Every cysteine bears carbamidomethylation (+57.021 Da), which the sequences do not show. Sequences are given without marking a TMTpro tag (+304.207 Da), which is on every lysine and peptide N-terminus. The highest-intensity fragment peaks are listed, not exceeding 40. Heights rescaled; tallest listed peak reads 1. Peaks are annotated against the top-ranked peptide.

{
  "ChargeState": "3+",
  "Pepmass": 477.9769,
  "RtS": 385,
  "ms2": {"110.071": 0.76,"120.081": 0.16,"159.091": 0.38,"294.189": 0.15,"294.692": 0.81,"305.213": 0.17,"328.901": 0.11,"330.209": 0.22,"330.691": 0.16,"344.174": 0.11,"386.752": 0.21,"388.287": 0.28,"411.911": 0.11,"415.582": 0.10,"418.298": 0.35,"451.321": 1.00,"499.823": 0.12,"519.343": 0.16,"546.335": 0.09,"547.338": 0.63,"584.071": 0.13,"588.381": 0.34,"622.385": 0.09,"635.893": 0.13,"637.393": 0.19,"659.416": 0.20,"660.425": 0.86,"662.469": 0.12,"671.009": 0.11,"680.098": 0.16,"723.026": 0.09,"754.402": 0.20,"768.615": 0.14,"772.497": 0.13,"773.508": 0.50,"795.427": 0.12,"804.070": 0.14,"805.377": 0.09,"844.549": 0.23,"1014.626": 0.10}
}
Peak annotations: 451.321 (y(1)+), 588.381 (y(2)+), 294.692 (y(2)++), 659.416 (y(3)+), 330.209 (y(3)++), 772.497 (y(4)+), 386.752 (y(4)++), 1014.626 (y(6)+), 418.298 (b(1)+), 547.338 (b(2)+), 660.425 (b(3)+), 773.508 (b(4)+), 844.549 (b(5)+), 519.343 (a(2)+), 110.071 (imm(H)), 305.213 (cleaved tag)
Best hit: IELLAHK (0.99)
Mods: only the fixed ones; Chemical formula: C54[13C]14H116N12[15N]4O16; Calculated mass: 1430.9106 Da; Mass error: -1.2 ppm; Share of listed intensity explained: 66%

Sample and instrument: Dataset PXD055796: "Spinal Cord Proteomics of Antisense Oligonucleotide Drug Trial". Sample from Homo sapiens. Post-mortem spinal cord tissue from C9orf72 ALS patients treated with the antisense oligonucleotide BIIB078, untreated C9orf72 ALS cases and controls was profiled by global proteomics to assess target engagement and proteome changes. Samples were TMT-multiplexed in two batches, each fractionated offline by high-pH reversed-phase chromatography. Sample details: run type: fraction series; material: spinal cord tissue; extract: high-pH reversed-phase peptide fraction; fraction: 23. Proteins were subjected to digestion with trypsin. Fragmentation by HCD; spectra measured on Orbitrap Astral.